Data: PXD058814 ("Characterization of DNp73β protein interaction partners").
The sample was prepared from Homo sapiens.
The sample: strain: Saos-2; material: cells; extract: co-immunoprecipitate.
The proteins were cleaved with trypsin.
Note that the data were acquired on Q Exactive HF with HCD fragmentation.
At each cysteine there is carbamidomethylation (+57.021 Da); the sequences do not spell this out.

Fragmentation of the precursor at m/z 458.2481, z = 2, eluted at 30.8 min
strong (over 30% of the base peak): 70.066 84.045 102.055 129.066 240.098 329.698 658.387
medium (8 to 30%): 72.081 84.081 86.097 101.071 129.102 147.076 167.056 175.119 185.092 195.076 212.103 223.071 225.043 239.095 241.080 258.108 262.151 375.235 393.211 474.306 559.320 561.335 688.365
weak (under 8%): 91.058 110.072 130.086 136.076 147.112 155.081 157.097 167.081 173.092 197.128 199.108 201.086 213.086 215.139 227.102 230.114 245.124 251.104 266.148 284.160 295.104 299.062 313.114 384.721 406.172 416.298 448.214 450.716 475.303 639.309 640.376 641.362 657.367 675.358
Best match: EQPSVLSR (0.99)
PTMs: none; Molecular formula: C38H66N12O14; Calculated mass: 914.4821 Da; Precursor error: -0.5 ppm; Matched intensity: 63%; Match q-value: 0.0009; Protein: Leucine zipper protein 1 (LUZP1, Q86V48); Residues: 469-476; Observed mass: 914.482 Da; Residues whose order the peaks leave open: E1-Q2
Fragment matches: 175.119 (y1), 262.151 (y2), 375.235 (y3), 474.306 (y4), 561.335 (y5), 658.387 (y6), 329.698 (y6²⁺), 258.108 (b2), 245.124 (y2-NH3), 640.376 (y6-H2O), 641.362 (y6-NH3), 384.721 (y7-H2O²⁺), 240.098 (b2-H2O), 241.080 (b2-NH3), 102.055 (a1), 230.114 (a2), 157.097 (int(PS-CO)), 167.081 (int(PS-H2O)), 185.092 (int(PS)), 266.148 (int(PSV-H2O)), 284.160 (int(PSV)), 70.066 (immonium P), 72.081 (immonium V), 84.045 (immonium E-H2O), 86.097 (immonium L/I), 101.071 (immonium Q)